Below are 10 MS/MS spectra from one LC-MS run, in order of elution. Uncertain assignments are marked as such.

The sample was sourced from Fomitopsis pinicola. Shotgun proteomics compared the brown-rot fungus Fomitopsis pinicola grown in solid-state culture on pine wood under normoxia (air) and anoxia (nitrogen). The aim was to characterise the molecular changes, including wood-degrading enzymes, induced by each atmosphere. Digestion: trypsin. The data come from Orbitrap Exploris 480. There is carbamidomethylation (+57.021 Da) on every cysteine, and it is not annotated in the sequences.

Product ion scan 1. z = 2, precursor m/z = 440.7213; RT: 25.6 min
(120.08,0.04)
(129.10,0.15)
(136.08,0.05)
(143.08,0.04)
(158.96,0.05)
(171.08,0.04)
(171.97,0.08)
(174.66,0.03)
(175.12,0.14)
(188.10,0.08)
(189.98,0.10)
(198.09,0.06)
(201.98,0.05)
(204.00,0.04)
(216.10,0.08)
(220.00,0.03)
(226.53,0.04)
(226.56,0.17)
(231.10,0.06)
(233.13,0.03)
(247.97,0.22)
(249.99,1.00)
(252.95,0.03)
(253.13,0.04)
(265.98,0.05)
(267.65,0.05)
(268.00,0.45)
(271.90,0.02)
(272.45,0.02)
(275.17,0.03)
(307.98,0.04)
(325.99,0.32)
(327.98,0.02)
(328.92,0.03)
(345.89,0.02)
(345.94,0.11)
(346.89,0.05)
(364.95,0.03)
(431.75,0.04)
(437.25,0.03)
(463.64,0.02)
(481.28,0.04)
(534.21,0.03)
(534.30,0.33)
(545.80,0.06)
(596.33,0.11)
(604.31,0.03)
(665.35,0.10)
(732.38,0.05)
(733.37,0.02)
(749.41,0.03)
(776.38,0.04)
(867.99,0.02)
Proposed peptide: NTMPYVR
Match confidence: 0.90
Fragment annotation: {"Y immonium": 136.08, "y1": 175.12, "a2": 188.10, "b2-H2O": 198.09, "b2": 216.10, "y4 2+": 267.65, "y3": 437.25, "y4": 534.30, "y5": 665.35}

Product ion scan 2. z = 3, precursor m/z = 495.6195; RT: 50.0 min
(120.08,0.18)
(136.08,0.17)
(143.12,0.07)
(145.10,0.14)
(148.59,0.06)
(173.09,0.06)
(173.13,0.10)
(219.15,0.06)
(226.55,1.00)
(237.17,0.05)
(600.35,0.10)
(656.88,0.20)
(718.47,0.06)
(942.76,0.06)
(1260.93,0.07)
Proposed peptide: TALETLERPISVR
Match confidence: 0.60
Other contenders: another sequence or form (prob. 0.40)
Fragment annotation: {"a2": 145.10, "b2": 173.09, "y10 2+": 600.35, "y11 2+": 656.88}

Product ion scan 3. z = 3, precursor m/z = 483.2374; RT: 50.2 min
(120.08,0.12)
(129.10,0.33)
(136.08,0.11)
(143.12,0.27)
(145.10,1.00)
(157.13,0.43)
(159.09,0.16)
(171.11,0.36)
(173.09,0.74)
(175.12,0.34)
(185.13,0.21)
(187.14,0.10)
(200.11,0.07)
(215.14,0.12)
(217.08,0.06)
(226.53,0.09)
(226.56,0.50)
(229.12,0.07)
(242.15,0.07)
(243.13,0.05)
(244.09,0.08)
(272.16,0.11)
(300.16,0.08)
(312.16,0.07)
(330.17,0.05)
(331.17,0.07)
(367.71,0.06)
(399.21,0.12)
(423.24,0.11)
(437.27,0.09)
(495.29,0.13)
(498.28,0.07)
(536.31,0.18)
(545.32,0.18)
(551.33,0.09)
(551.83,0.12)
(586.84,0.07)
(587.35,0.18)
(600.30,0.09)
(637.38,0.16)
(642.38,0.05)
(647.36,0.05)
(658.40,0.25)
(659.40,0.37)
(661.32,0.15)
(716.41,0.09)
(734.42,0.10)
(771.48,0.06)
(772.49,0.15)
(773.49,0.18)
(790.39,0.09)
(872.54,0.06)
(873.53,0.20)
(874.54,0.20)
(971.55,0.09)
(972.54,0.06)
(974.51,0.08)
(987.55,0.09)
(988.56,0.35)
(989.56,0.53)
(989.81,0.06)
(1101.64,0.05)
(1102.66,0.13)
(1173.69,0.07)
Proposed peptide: EGTWALEYVHSR
Match confidence: 0.90
Fragment annotation: {"Y immonium": 136.08, "W immonium": 159.09, "y1": 175.12, "y3 2+": 200.11, "y5 2+": 331.17, "y3": 399.21, "y4": 498.28, "y6": 790.39, "y8": 974.51}

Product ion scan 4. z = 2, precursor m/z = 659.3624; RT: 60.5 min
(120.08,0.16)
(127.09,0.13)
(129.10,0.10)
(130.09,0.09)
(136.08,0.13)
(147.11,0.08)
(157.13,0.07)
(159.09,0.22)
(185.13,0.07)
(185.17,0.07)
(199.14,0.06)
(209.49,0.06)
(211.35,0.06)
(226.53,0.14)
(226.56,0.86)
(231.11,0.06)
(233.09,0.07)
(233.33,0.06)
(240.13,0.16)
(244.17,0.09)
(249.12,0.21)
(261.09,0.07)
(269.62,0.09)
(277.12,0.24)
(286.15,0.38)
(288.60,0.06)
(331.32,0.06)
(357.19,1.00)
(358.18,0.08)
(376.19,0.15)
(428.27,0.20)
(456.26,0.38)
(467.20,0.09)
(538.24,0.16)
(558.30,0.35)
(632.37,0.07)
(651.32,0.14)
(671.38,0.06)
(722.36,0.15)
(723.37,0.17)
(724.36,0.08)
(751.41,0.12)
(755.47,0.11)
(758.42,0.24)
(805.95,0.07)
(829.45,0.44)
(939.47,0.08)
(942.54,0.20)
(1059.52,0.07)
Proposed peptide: EFVIASIPASQR
Match confidence: 0.99
Fragment annotation: {"F immonium": 120.08, "a2": 249.12, "b2": 277.12, "y2-NH3": 286.15, "b3-H2O": 358.18, "b3": 376.19, "y5": 558.30, "y6": 671.38, "y7": 758.42, "y8": 829.45, "y9": 942.54}

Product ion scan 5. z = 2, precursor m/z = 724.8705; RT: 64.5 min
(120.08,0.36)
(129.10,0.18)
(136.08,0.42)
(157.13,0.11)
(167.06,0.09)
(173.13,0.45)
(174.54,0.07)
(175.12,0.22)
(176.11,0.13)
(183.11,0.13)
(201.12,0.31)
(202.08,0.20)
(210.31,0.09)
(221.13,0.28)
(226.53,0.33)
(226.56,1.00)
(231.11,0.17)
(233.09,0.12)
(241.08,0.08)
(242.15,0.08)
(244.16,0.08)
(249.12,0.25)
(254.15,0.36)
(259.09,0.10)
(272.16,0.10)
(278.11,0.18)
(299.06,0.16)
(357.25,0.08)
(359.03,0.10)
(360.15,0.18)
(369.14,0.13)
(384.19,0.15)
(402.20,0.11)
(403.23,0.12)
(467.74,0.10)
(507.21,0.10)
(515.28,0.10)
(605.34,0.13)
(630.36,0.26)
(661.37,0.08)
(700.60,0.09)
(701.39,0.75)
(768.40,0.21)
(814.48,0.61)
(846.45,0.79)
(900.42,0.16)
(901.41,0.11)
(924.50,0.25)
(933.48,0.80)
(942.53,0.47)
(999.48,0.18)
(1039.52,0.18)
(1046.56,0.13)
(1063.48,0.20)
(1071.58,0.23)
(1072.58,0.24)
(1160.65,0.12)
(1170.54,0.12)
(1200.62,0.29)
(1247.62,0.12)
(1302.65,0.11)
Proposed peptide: FTEEQIAQVVER
Match confidence: 0.99
Fragment annotation: {"F immonium": 120.08, "y1": 175.12, "a2": 221.13, "b2-H2O": 231.11, "b2": 249.12, "b3-H2O": 360.15, "y3": 403.23, "b4": 507.21, "y5": 630.36, "y6": 701.39, "y7": 814.48, "y8": 942.53, "y9": 1071.58, "y9 isotope": 1072.58, "y10": 1200.62}

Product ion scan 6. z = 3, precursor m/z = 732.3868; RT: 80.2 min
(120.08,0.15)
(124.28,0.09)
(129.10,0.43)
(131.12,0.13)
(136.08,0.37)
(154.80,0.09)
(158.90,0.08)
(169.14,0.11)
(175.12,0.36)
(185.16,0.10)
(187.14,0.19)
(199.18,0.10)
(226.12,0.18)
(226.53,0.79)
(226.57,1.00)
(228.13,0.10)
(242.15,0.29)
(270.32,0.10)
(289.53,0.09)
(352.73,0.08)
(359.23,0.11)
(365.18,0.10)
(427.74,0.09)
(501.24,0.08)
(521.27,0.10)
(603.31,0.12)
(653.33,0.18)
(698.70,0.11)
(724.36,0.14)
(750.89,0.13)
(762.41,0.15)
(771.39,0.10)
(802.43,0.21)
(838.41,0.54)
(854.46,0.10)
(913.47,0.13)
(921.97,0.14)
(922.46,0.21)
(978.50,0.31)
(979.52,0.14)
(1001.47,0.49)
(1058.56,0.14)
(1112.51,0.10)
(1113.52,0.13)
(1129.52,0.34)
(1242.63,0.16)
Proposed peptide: LQSIANGLGVLQYGQSEYVR
Match confidence: 0.90
Fragment annotation: {"Y immonium": 136.08, "y1": 175.12, "b2": 242.15, "y8 2+": 501.24, "y5": 653.33, "y7": 838.41, "b9": 854.46, "y8": 1001.47, "y9-NH3": 1112.51, "y9-NH3 isotope": 1113.52, "y9": 1129.52, "y10": 1242.63}

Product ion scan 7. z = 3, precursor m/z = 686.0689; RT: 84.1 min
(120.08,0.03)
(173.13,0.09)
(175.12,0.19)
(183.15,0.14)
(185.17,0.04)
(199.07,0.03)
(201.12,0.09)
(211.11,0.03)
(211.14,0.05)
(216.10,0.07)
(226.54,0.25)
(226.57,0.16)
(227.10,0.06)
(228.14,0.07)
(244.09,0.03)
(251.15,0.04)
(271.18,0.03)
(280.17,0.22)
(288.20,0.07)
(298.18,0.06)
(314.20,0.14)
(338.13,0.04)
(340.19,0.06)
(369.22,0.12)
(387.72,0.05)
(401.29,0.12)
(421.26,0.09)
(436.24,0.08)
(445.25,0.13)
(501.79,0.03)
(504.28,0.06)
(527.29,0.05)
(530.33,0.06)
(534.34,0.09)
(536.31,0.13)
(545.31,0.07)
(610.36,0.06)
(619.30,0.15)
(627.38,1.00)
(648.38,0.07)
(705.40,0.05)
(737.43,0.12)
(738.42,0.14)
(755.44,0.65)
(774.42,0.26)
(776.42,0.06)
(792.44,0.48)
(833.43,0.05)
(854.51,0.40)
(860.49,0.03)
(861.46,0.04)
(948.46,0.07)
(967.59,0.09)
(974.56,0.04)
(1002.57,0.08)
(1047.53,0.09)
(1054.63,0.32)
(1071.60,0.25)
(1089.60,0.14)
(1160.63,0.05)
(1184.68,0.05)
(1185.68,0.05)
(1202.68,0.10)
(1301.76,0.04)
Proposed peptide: GLIHLNGSPISLVQPEILR
Match confidence: 0.99
Fragment annotation: {"internal-IS-CO": 173.13, "y1": 175.12, "internal-PI-CO": 183.15, "internal-IS": 201.12, "internal-PI": 211.14, "internal-PE": 227.10, "internal-LN": 228.14, "internal-IH": 251.15, "y2-NH3": 271.18, "internal-SPI-H2O": 280.17, "y2": 288.20, "internal-SPI": 298.18, "y5 2+": 314.20, "internal-PEI": 340.19, "y6-H2O 2+": 369.22, "b8-H2O 2+": 387.72, "y3": 401.29, "b4": 421.26, "b9-H2O 2+": 436.24, "b9 2+": 445.25, "b10 2+": 501.79, "y4": 530.33, "b5": 534.34, "b11-H2O 2+": 536.31, "b11 2+": 545.31, "y5-NH3": 610.36, "y5": 627.38, "b6": 648.38, "b7": 705.40, "y6-H2O": 737.43, "y6-NH3": 738.42, "y6": 755.44, "b8-H2O": 774.42, "b8": 792.44, "y7": 854.51, "y8": 967.59, "b10": 1002.57, "y9": 1054.63, "b11-H2O": 1071.60, "b11": 1089.60, "b12-H2O": 1184.68, "b12-H2O isotope": 1185.68, "b13": 1301.76}

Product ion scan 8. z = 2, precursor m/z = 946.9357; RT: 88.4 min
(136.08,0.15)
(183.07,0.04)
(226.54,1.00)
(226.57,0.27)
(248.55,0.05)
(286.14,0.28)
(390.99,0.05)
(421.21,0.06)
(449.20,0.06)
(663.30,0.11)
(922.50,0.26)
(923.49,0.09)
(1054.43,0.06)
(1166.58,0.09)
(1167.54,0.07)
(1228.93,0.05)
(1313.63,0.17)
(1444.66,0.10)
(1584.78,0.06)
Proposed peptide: ADVYMFDEPSSYLDIK
Match confidence: 0.90
Fragment annotation: {"Y immonium": 136.08, "b3": 286.14, "a4": 421.21, "b4": 449.20, "internal-PSSYLD": 663.30, "y8": 922.50, "y10": 1166.58, "y11": 1313.63, "y12": 1444.66}

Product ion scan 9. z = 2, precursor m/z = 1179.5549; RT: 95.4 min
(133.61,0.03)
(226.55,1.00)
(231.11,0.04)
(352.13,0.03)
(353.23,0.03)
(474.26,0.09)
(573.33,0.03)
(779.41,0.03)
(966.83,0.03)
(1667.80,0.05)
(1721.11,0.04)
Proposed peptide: QFDSVDPYYELLEADVPTEK
Match confidence: 0.60
Other contenders: another sequence or form (prob. 0.40)
Fragment annotation: {"y4": 474.26, "y5": 573.33}

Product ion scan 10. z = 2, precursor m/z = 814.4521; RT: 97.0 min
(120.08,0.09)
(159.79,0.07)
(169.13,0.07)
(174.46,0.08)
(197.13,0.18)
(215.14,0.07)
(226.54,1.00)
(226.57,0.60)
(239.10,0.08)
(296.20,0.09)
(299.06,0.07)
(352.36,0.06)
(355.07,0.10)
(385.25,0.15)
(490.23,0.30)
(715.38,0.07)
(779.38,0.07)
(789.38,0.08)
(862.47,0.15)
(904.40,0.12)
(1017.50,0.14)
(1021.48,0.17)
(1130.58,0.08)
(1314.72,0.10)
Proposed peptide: ITVALIIDGLEPMDK
Match confidence: 0.99
Fragment annotation: {"b2-H2O": 197.13, "b2": 215.14, "b3-H2O": 296.20, "b4": 385.25, "y4": 490.23, "y7": 789.38, "y8": 904.40, "y9": 1017.50, "y10": 1130.58, "y12": 1314.72}